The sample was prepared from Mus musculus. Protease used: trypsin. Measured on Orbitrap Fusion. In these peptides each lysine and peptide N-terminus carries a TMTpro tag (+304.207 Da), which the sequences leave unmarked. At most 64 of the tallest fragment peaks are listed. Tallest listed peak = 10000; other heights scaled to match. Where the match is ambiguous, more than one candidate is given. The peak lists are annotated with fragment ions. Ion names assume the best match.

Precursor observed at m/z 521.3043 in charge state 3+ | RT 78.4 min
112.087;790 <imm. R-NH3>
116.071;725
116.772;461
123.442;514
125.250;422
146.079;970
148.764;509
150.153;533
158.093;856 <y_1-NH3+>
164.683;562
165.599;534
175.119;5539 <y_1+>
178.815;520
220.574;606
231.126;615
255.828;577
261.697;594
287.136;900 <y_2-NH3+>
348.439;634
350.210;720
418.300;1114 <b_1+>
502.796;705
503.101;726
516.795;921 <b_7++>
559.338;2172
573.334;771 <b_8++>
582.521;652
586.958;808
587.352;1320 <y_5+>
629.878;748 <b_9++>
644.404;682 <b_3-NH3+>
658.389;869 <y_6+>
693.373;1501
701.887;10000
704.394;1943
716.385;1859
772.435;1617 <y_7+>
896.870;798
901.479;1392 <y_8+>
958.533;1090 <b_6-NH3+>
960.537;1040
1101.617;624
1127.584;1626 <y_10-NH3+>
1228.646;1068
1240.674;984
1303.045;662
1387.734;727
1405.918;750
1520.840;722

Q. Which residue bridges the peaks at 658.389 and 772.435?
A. A gap of 114.046 fits asparagine (N), residue mass 114.043.

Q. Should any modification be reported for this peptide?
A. The answer is no.

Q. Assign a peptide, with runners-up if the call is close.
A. LSRENAGLLER - secure, 99%